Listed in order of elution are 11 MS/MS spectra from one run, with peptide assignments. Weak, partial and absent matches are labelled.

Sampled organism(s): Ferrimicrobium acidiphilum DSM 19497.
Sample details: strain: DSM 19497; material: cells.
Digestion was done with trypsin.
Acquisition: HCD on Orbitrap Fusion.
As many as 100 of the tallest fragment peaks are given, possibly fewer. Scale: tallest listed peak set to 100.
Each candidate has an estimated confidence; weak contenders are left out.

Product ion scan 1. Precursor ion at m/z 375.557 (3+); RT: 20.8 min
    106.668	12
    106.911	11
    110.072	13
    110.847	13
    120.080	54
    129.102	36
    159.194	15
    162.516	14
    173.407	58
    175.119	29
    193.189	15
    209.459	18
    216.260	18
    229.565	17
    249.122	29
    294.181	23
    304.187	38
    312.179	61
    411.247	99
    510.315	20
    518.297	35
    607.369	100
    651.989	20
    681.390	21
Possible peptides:
#1 FEKIPVVHR, 99%
Fragment assignments: Imm-H 110.072, Imm-F 120.080, y1 175.119, a2 249.122, y5^2 304.187, y2 312.179, y3 411.247, y4 510.315, b4 518.297, y5 607.369

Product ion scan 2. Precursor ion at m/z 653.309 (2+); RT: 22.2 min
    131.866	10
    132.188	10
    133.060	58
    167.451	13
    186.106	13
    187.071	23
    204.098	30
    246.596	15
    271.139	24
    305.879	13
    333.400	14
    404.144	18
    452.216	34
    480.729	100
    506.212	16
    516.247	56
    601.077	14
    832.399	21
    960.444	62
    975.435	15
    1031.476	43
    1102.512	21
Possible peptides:
#1 VVGSM[Oxidation]AAEAAGAAAN, 90%
Fragment assignments: y1 133.060, y2-NH3 187.071, y2 204.098, internal AAGA 271.139, b9 832.399, b11 960.444, b12 1031.476, b13 1102.512

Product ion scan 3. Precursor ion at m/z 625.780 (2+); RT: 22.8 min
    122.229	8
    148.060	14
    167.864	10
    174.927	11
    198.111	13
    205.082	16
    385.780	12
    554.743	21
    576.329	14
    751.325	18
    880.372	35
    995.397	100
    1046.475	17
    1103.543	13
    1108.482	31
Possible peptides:
#1 AAIDEKW[Oxidation]ESGE, 70%
Fragment assignments: y1 148.060, y2 205.082, y9^2 554.743, y6 751.325, y7 880.372, y8 995.397, b9 1046.475, y9 1108.482

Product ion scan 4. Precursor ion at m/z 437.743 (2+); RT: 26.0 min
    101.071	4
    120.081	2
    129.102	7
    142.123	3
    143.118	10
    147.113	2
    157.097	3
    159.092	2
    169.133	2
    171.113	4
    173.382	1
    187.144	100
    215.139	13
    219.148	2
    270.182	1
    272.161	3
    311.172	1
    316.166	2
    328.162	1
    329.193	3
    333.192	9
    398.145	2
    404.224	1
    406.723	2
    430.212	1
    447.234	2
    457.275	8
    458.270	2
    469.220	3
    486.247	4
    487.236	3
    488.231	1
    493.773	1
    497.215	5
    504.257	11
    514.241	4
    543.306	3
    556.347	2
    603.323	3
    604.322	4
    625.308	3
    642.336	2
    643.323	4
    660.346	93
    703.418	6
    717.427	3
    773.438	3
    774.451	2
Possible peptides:
#1 TIGVGNWK, 99%
Fragment assignments: y1-H2O 129.102, internal IG-CO 143.118, y1 147.113, internal GV 157.097, Imm-W 159.092, internal IG 171.113, a2 187.144, b2 215.139, internal IGV 270.182, b3 272.161, y2-NH3 316.166, internal GVGN 328.162, y2 333.192, y3-NH3 430.212, y3 447.234, y4-H2O 486.247, y4 504.257, y5 603.323, y6-NH3 643.323, y6 660.346, y7 773.438

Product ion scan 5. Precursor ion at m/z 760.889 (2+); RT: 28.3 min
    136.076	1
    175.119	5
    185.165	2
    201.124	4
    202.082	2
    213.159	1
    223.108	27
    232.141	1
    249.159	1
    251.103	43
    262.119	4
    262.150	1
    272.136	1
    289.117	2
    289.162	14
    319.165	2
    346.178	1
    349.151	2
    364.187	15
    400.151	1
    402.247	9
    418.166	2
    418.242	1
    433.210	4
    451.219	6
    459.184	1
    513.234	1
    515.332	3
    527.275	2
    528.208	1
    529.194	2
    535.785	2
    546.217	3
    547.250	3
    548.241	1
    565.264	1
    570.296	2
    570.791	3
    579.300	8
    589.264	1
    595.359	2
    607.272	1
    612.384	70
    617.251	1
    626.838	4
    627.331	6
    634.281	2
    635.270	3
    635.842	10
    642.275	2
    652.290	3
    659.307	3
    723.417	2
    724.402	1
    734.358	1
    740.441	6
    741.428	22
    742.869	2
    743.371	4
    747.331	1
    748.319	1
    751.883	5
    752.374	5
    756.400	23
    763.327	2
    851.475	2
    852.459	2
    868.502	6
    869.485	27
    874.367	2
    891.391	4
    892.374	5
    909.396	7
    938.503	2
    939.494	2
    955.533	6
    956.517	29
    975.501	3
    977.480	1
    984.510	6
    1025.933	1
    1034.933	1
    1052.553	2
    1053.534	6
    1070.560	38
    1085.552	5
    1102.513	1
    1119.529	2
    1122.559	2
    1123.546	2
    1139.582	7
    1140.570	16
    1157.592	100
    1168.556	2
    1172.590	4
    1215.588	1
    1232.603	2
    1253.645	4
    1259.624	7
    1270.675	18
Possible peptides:
#1 SYISNSQQ[Deamidated]PLLNR, 95%
#2 SYISNSQ[Deamidated]QPLLNR, 5%
Same sequence; the site is what is uncertain.
Fragment assignments (first sequence): Imm-Y 136.076, y1 175.119, internal IS 201.124, internal SN 202.082, a2 223.108, b2 251.103, y2-NH3 272.136, internal SNS 289.117, y2 289.162, b3-H2O 346.178, b3 364.187, y3 402.247, b4-H2O 433.210, b4 451.219, internal NSQQ[Deamidated] 459.184, y4 515.332, y9-NH3^2 527.275, y9^2 535.785, b5-H2O 547.250, b5-NH3 548.241, b5 565.264, y10-H2O^2 570.296, y10-NH3^2 570.791, y10^2 579.300, y5-NH3 595.359, y5 612.384, y11-H2O^2 626.838, y11-NH3^2 627.331, b6-H2O 634.281, b6-NH3 635.270, y11^2 635.842, b6 652.290, y6-NH3 724.402, y6 741.428, p-H2O^2 751.883, p-NH3^2 752.374, b7-NH3 763.327, y7-NH3 852.459, y7 869.485, b8-H2O 891.391, b8-NH3 892.374, b8 909.396, y8-H2O 938.503, y8-NH3 939.494, y8 956.517, y9-H2O 1052.553, y9-NH3 1053.534, y9 1070.560, b10-NH3 1102.513, b10 1119.529, y10-H2O 1139.582, y10-NH3 1140.570, y10 1157.592, b11-NH3 1215.588, y11-NH3 1253.645, y11 1270.675

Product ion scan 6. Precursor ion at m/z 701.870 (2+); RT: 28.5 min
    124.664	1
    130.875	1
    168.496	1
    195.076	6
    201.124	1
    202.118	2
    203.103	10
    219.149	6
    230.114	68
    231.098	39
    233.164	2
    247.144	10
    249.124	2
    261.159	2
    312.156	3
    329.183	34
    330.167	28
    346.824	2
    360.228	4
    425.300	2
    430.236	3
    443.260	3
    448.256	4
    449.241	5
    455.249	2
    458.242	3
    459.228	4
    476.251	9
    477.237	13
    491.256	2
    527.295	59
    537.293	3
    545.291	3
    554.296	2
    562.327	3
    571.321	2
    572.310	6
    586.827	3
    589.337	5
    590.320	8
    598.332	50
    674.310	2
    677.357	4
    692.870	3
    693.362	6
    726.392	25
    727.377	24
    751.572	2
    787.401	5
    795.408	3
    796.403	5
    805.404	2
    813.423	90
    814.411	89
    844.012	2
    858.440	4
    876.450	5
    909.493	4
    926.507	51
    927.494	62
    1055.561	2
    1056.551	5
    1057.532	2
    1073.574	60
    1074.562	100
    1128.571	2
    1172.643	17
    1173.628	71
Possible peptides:
#1 TQ[Deamidated]VFLSQAPTGPR, 98%
Fragment assignments: internal LS 201.124, a2 203.103, internal VF-CO 219.149, b2 231.098, internal FL-CO 233.164, internal VF 247.144, internal FL 261.159, b3-H2O 312.156, internal LSQ 329.183, b3 330.167, internal VFL 360.228, a4 449.241, y9-NH3^2 455.249, b4-H2O 459.228, internal FLSQ 476.251, b4 477.237, y5 527.295, y10^2 537.293, a5 562.327, b5-H2O 572.310, y11^2 586.827, b5 590.320, y6 598.332, b6 677.357, p-H2O^2 692.870, p-NH3^2 693.362, y7 726.392, b7-H2O 787.401, y8-H2O 795.408, y8-NH3 796.403, b7 805.404, y8 813.423, b8-H2O 858.440, b8 876.450, y9 926.507, y10-H2O 1055.561, b10-NH3 1057.532, y10 1073.574, y11 1172.643

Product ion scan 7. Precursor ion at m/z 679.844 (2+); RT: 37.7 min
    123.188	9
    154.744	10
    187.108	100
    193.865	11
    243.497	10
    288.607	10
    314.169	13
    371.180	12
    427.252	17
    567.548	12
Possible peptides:
#1 LAELIGQSGSSEPA, 60%
Fragment assignments: y2 187.108, b3 314.169, b4 427.252

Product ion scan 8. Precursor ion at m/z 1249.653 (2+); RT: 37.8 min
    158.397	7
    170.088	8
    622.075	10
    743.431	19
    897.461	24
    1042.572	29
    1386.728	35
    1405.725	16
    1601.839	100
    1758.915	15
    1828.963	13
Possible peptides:
#1 EILGEQAGVPVFSEPTTPVEVATK, 60%
Fragment assignments: y7 743.431, b9 897.461, y10 1042.572, y13 1405.725, y15 1601.839, y18 1828.963

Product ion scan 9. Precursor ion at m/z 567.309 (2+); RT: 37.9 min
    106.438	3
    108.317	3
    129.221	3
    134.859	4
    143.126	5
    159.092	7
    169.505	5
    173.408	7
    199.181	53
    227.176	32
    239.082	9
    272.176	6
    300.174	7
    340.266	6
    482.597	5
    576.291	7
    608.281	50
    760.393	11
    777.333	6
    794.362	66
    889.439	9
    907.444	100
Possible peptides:
#1 LILWGTW[Dioxidation]GR, 35%
Fragment assignments: Imm-W 159.092, a2 199.181, b2 227.176, internal LW-CO 272.176, internal LW 300.174, b3 340.266, y5 608.281, y6-NH3 777.333, y6 794.362, y7-H2O 889.439, y7 907.444

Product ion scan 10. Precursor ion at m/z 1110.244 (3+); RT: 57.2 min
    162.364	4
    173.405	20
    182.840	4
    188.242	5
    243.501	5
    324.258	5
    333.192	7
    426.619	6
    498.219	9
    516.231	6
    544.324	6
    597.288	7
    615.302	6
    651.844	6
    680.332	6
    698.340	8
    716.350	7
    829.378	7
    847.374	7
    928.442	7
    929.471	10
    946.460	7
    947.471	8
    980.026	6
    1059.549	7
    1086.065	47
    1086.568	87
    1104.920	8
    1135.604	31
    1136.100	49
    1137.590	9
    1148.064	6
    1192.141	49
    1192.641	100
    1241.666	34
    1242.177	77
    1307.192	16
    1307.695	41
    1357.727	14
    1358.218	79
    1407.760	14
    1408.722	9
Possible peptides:
#1 SIADEVTMVIVPDLVTAATRPDGTIDLAMWK, 90%
Fragment assignments: y2 333.192, b5-H2O 498.219, b5 516.231, b6-H2O 597.288, b6 615.302, b7-H2O 698.340, b7 716.350, b8-H2O 829.378, b9-H2O 928.442, b9 946.460, y18^2 980.026, b10 1059.549, y20^2 1086.065, y20^2 M+1 1086.568, y21^2 1135.604, y21^2 M+1 1136.100, y22^2 1192.141, y22^2 M+1 1192.641, y23^2 1241.666, y23^2 M+1 1242.177, y24^2 1307.192, y24^2 M+1 1307.695, y25^2 1357.727

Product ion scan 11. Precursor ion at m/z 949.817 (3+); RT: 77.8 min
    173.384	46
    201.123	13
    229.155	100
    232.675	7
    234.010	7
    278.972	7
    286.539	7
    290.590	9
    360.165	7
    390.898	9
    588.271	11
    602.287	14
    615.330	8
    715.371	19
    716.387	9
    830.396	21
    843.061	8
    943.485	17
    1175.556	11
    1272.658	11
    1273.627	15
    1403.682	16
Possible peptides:
#1 DIPDFLEISLEMLGEAEVFTAGQIPL, 60%
Fragment assignments: a2 201.123, y2 229.155, b5 588.271, internal PDFLE 602.287, internal PDFLEI 715.371, b7 830.396, b8 943.485, b11 1272.658, b12 1403.682